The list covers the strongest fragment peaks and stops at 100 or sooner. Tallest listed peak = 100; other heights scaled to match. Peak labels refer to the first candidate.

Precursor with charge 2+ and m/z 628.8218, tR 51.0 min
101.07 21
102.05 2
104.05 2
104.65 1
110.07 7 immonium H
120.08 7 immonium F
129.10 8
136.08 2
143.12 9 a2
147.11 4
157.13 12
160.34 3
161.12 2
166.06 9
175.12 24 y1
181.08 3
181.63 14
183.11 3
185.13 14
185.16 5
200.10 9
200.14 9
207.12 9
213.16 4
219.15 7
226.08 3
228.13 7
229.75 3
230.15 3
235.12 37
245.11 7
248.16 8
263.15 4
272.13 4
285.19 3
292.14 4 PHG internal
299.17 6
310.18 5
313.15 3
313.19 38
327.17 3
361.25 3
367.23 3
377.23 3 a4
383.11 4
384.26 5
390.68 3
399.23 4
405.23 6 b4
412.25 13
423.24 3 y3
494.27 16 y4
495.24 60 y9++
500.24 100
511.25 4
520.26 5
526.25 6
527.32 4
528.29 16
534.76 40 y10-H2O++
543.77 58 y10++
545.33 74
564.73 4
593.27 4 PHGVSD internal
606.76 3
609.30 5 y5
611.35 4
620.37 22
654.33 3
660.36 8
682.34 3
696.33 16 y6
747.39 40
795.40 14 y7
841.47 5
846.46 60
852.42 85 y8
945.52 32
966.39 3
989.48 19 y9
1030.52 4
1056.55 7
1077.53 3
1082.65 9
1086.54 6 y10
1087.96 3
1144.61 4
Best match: GLPHGVSDAFTR
P(correct): 99%
Elemental formula: C55H85N17O17
Matched intensity: 34%
Bonds covered: 9 of 11
Neutral mass: 1255.629 Da
Specificity: one end was not made by the enzyme

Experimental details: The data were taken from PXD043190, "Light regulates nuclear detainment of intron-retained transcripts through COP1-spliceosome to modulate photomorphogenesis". The material is from Arabidopsis thaliana. Recorded for this sample: genotype: DCS2 overexpression (YFP tag); treatment: immunoprecipitation bait DCS2 (YFP tag). The peptides come from proteins digested with trypsin. MS2 spectra: HCD, acquired on Orbitrap Fusion.